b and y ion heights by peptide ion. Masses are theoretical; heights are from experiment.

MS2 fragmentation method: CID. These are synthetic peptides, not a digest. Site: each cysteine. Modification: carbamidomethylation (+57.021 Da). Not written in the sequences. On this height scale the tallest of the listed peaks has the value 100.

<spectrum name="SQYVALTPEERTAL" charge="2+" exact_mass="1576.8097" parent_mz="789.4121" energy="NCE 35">
<mz>379.161 460.288 478.230 549.267 550.801 589.330 600.335 637.822 662.351 681.867 688.346 718.373 723.865 745.896 763.398 815.426 916.473 989.494 1029.557 1100.595 1118.536 1199.663 1274.638 1362.726</mz>
<I>9 7 7 12 3 5 2 2 22 7 9 3 37 21 44 100 69 2 28 31 2 9 2 4</I>
<assignment>"b3" "y4" "b4" "b5" "y10++" "y5" "y11++" "b11++" "b6" "y12++" "b12++" "y6" "b13++" "y13++" "b7" "y7" "y8" "b9" "y9" "y10" "b10" "y11" "b11" "y12"</assignment>
</spectrum>

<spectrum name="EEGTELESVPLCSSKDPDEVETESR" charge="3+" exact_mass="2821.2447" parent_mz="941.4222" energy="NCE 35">
<mz>492.241 531.241 621.284 652.802 659.288 696.318 720.352 739.834 788.331 819.849 849.395 876.391 881.396 924.918 929.922 974.431 1017.968 1061.475 1082.489 1139.031 1176.501 1203.552 1254.076 1282.587</mz>
<I>2 2 2 1 1 3 2 6 5 5 3 2 3 100 5 16 38 8 40 30 2 12 2 11</I>
<assignment>"y4" "y9++" "y5" "y11++" "b6" "y12++" "y6" "y13++" "b7" "y14++" "y7" "y15++" "b16++" "y16++" "b17++" "b9" "y18++" "y9" "y19++" "y20++" "y10" "y21++" "y22++" "y23++"</assignment>
</spectrum>

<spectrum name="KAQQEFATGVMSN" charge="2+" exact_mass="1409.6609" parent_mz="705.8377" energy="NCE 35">
<mz>220.093 328.198 351.133 450.202 456.257 481.241 507.223 530.775 585.299 596.295 608.271 639.811 679.308 732.367 803.405 826.376 904.452 955.419 961.474 1060.542 1083.478 1191.583 1211.536 1278.615 1282.573</mz>
<I>11 3 41 4 3 2 17 20 42 13 38 41 30 27 49 13 39 5 11 100 14 41 2 5 4</I>
<assignment>"y2" "b3" "y3" "y4" "b4" "b9++" "y5" "b10++" "b5" "b11++" "y6" "b12++" "y7" "b6" "b7" "y8" "b8" "y9" "b9" "b10" "y10" "b11" "y11" "b12" "y12"</assignment>
</spectrum>

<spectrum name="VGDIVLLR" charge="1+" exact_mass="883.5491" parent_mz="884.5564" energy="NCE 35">
<mz>385.208 401.287 484.277 500.355 597.361 613.440 710.445 728.466</mz>
<I>5 2 3 2 4 100 3 6</I>
<assignment>"b4" "y3" "b5" "y4" "b6" "y5" "b7" "y6"</assignment>
</spectrum>

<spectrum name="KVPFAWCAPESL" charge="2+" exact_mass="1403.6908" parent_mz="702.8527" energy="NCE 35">
<mz>219.134 228.171 445.229 472.292 516.266 529.268 543.329 593.789 637.305 676.297 729.408 862.376 889.439 933.413 960.476 1057.529 1080.482 1177.535 1186.571 1273.603</mz>
<I>6 11 64 8 26 3 34 10 57 49 50 43 30 13 100 2 2 85 29 2</I>
<assignment>"y2" "b2" "y4" "b4" "y5" "b9++" "b5" "b10++" "b11++" "y6" "b6" "y7" "b7" "y8" "b8" "b9" "y9" "y10" "b10" "b11"</assignment>
</spectrum>

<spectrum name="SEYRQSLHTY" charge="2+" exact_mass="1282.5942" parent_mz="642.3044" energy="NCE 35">
<mz>283.129 420.188 501.244 533.272 534.267 536.246 551.767 598.788 620.304 751.337 864.421 1001.480 1102.528</mz>
<I>8 8 40 4 33 2 100 2 6 4 31 13 10</I>
<assignment>"y2" "y3" "b8++" "y4" "y8++" "b4" "b9++" "y9++" "y5" "b6" "b7" "b8" "b9"</assignment>
</spectrum>

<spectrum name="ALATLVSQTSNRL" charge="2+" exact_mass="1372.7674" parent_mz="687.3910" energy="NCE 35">
<mz>256.166 288.203 357.213 402.246 403.212 452.746 470.297 489.278 559.812 569.366 590.326 595.330 621.844 656.398 718.384 784.456 805.416 885.504 904.485 972.536 1017.569 1086.579 1118.616 1189.654</mz>
<I>1 4 3 11 1 12 13 20 4 27 23 6 100 10 13 12 52 13 33 7 5 3 3 1</I>
<assignment>"b3" "y2" "b4" "y3" "y7++" "y8++" "b5" "y4" "y10++" "b6" "y5" "y11++" "b12++" "b7" "y6" "b8" "y7" "b9" "y8" "b10" "y9" "b11" "y10" "y11"</assignment>
</spectrum>

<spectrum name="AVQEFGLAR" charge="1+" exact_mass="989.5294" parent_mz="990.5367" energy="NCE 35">
<mz>299.171 359.240 416.262 428.214 563.330 575.282 632.304 692.373 745.388 816.425 820.431 919.500</mz>
<I>2 4 8 8 100 7 16 9 14 7 5 5</I>
<assignment>"b3" "y3" "y4" "b4" "y5" "b5" "b6" "y6" "b7" "b8" "y7" "y8"</assignment>
</spectrum>

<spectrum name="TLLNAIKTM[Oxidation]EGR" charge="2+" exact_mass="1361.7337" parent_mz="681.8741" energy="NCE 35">
<mz>215.139 232.140 508.218 513.303 518.266 574.808 609.266 626.387 631.350 737.361 850.445 855.530 921.482 1035.525 1131.608 1148.609</mz>
<I>12 24 18 29 41 100 88 18 12 82 59 6 35 35 29 12</I>
<assignment>"b2" "y2" "y4" "b5" "y9++" "y10++" "y5" "b6" "y11++" "y6" "y7" "b8" "y8" "y9" "b10" "y10"</assignment>
</spectrum>